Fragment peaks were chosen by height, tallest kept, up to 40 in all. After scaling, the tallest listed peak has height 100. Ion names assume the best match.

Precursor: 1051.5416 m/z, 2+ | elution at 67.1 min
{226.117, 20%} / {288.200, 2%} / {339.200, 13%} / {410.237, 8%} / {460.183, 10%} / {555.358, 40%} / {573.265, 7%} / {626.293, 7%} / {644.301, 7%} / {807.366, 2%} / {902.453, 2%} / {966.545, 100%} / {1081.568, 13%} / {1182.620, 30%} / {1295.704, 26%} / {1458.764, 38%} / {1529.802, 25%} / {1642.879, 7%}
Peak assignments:
288.200 y2 +LR
555.358 y5 +PAV
966.545 y8 +PWQ
1081.568 y9 +D
1182.620 y10 +T
1295.704 y11 +L
1458.764 y12 +Y
1529.802 y13 +A
1642.879 y14 +L
460.183 b4
573.265 b5 +L
644.301 b6 +A
807.366 b7 +Y
626.293 b6-18
226.117 int(PQ)
339.200 int(PQL)
410.237 int(PQLA)
Proposed peptides:
* M[Oxidation]SPQLAYLTDPWQPAVLR, probability 99%
Calculated mass: 2101.0666 Da; Explained intensity: 99%; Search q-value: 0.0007; Neutral mass: 2101.069 Da; Residues whose order the peaks leave open: M1-Q4, P11-Q13, P14-V16, L17-R18

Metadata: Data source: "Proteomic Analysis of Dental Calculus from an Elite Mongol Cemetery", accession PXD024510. Sample details: organism: Homo sapiens; material: dental calculus (archaeological); extract: SP3 protein extraction, trypsin digest. Proteins were proteolysed with trypsin. For these measurements the instrument was Q Exactive.